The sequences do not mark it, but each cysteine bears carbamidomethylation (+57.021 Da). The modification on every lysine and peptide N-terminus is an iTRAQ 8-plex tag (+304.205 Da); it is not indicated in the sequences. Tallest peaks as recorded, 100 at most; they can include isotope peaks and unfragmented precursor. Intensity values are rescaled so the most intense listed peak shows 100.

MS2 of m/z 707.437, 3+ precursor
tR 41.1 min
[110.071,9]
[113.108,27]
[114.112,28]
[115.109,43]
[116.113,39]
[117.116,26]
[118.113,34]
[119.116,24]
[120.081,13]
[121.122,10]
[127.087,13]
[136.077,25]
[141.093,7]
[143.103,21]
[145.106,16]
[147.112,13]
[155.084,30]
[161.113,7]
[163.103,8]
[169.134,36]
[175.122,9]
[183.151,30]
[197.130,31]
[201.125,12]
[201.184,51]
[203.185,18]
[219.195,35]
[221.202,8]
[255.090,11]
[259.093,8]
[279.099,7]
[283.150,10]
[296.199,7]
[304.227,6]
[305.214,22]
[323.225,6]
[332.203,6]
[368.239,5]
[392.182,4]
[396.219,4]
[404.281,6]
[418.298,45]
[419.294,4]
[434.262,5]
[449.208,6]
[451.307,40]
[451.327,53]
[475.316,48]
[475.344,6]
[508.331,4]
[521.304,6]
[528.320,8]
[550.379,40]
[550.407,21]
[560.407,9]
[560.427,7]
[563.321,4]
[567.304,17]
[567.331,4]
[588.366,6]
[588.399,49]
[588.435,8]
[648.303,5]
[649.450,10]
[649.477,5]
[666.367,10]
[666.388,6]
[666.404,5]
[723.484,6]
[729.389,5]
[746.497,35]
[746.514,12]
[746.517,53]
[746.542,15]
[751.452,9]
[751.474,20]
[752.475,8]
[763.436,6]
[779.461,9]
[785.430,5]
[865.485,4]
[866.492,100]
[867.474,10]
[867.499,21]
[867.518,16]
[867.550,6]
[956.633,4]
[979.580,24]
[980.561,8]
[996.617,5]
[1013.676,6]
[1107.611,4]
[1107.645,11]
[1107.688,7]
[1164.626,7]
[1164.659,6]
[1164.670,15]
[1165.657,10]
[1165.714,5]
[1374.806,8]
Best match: LGLYDIQGPIPVVK [firm, 99%]
Modifications: only the fixed ones | Calculated monoisotopic mass: 2119.2866 Da | Intensity explained: 47% | Backbone bonds with an ion: 12 of 13
What each peak is: reporter 113.108, reporter 114.112, reporter 115.109, reporter 116.113, reporter 117.116, reporter 118.113, reporter 119.116, reporter 121.122, immonium Y 136.077, internal PVV 296.199, intact tag 305.214, internal LYD 392.182, b1 418.298, y1 451.327, b2 475.316, y2 550.379, a3 560.407, b3 588.399, y3 649.450, y4 746.514, b4 751.474, b4 M+1 752.475, b5 866.492, b5 M+1 867.499, y6 956.633, b6 979.580, y7 1013.676, b7 1107.645, b8 1164.659, b10 1374.806

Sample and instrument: The sample comes from Arachis hypogaea. The proteins underwent trypsin digestion. Source instrument: TripleTOF 5600.